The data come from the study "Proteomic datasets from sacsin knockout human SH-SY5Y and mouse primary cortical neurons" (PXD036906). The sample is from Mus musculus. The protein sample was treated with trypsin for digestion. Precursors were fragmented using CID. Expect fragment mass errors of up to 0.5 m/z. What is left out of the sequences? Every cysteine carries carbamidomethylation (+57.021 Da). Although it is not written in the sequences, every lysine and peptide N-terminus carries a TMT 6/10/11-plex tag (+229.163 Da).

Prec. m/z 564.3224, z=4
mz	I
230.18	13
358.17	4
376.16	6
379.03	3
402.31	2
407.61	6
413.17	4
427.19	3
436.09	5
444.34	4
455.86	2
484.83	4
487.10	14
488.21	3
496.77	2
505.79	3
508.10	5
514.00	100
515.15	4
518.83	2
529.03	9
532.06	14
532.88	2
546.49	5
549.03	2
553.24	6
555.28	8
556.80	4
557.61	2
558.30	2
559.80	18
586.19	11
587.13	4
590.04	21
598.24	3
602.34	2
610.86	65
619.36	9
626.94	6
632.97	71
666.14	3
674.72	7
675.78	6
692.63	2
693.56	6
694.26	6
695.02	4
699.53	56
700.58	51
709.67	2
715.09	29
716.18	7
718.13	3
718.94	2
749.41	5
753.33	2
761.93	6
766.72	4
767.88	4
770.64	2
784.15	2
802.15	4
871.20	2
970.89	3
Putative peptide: GAEVESSQPLRNPQRK (very high, 99%)
Elemental formula: C90[13C]8H166N28[15N]2O30; Calculated monoisotopic mass: 2253.2595 Da; Intensity explained: 41%; Backbone bonds with an ion: 8 of 15
Marked peaks:
376.16	y1
487.10	b3
488.21	b3 isotope
514.00	y11^3+
532.06	y2
532.88	y2 isotope
559.80	parent-H2O^4+
586.19	b4
587.13	b4 isotope
590.04	y13^3+
619.36	y8^2+
632.97	y14^3+
749.41	b12^2+